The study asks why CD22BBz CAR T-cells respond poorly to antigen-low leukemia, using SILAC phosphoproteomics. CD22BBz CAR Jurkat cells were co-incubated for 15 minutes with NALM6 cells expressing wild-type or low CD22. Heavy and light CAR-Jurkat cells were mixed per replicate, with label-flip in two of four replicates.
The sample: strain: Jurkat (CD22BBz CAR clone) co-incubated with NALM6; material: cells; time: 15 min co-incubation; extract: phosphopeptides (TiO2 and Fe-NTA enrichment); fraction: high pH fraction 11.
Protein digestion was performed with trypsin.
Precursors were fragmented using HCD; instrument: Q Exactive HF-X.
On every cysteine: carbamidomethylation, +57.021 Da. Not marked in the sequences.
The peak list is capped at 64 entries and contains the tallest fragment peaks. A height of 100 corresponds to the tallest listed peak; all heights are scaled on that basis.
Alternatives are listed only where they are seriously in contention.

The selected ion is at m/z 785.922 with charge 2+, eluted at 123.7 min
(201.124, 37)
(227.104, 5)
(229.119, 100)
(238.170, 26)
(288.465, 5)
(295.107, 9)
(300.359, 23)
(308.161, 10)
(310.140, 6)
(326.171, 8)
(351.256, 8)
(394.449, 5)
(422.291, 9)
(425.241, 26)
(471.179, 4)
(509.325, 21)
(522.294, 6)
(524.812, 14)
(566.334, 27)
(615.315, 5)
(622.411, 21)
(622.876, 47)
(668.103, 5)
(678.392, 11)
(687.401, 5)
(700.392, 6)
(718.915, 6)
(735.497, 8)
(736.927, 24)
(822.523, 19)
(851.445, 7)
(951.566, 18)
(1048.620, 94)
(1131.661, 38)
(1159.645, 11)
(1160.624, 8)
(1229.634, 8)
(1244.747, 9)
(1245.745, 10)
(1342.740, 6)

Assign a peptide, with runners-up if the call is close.
- VEIT(ph)PESILSALSK(+4): 99%

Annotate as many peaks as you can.
229.12 [b2]; 1048.62 [y10]; 622.88 [y12-H3PO4++]; 1131.66 [y11-H3PO4]; 201.12 [a2]; 566.33 [y11-H3PO4++]; 238.17 [y2]; 425.24 [b4-H3PO4]; 736.93 [prec-H3PO4++]; 622.41 [y6]; 509.33 [y5]; 822.52 [y8]; 951.57 [y9]; 524.81 [y10++]; 1245.75 [y12-H3PO4 isotope]; 295.11 [internal IT(ph)]; 1244.75 [y12-H3PO4]; 422.29 [y4]; 735.50 [y7]; 1229.63 [y11]; 351.26 [y3]; 851.45 [b8-H3PO4]; 522.29 [b5-H3PO4]; 615.32 [y11++]; 687.40 [y13-H3PO4++]; 227.10 [internal PE]